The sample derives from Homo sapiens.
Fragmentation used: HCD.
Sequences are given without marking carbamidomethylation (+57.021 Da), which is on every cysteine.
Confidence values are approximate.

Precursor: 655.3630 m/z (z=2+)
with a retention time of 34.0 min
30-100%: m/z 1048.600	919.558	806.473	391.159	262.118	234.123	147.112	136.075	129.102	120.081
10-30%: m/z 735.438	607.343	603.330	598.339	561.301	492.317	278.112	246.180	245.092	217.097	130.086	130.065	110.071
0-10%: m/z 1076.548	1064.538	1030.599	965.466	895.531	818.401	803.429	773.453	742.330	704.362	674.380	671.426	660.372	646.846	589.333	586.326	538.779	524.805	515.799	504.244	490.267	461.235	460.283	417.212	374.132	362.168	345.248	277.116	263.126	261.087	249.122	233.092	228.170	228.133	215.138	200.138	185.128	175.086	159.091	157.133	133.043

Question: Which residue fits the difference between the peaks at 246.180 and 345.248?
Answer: Difference 99.068, in line with valine (V) (residue mass 99.068).

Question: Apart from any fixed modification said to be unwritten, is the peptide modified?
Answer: No modification to report.

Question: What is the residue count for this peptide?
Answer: Length: 11 residues.

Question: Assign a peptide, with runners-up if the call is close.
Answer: NFEIAKDFVVK (almost certain, 99%)

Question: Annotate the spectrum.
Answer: y1 (147.112); y2 (246.180); y3 (345.248); y4 (492.317); y5 (607.343); y6 (735.438); y7 (806.473); y8 (919.558); y8++ (460.283); y9 (1048.600); y9++ (524.805); y10++ (598.339); b2 (262.118); b3 (391.159); b4 (504.244); b7 (818.401); b8 (965.466); b9 (1064.538); y1-H2O (129.102); y1-NH3 (130.086); y2-H2O (228.170); y5-H2O (589.333); y9-H2O++ (515.799); b2-NH3 (245.092); b3-NH3 (374.132); a2 (234.123); precursor-NH3++ (646.846); int(IA-CO) (157.133); int(IA) (185.128); int(AK) (200.138); int(FE-CO) (249.122); int(FE) (277.116); int(DFV) (362.168); int(FEIA) (461.235); int(KDFV) (490.267); immonium F (120.081)